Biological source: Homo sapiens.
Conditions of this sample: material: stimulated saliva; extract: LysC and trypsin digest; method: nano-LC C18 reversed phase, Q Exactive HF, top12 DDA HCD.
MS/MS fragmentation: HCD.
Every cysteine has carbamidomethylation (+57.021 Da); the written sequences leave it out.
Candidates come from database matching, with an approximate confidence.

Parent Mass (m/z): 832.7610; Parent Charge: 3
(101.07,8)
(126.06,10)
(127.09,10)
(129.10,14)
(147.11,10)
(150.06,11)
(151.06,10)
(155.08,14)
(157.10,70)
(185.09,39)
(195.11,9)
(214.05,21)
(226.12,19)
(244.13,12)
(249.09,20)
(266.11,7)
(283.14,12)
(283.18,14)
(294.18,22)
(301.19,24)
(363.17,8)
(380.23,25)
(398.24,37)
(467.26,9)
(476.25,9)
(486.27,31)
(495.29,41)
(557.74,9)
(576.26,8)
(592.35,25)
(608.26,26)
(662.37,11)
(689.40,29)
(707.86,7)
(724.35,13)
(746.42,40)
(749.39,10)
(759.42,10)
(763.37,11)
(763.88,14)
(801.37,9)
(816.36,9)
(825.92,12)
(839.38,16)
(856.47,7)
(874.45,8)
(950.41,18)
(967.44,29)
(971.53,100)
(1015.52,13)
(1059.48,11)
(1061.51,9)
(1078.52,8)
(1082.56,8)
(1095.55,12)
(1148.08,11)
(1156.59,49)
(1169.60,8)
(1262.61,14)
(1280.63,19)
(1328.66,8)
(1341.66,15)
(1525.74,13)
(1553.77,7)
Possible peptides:
  SPPGKPQGPPPQGGN[Deamidated]QPQGPPPPPGK: 35%
  SPPGKPQGPPPQGGNQ[Deamidated]PQGPPPPPGK: 35%
  SPPGKPQGPPPQ[Deamidated]GGNQPQGPPPPPGK: 30%
Same sequence; the site is what is uncertain.
Measured neutral mass: 2495.261 Da
Labelled peaks (best match): 971.53 y(10); 157.10 a(2); 1156.59 y(24) 2+; 495.29 y(5); 746.42 y(8); 185.09 b(2); 398.24 y(4); 486.27 y(10) 2+; 689.40 y(7); 592.35 y(6); 380.23 y(4)-H2O; 301.19 y(3); 226.12 int. PQ; 129.10 y(1)-H2O; 763.88 b(16) 2+ isotope; 283.18 y(3)-H2O; 155.08 int. PG; 1015.52 y(21) 2+; 1525.74 b(16); 283.14 int. PQG; 825.92 y(17) 2+; 763.37 b(16) 2+; 1148.08 y(24)-NH3 2+; 147.11 y(1); 749.39 b(8); 127.09 int. PG-CO; 195.11 int. PP; 467.26 b(5); 1328.66 y(14); 1082.56 y(11)-NH3; 101.07 immonium Q; 1553.77 y(16)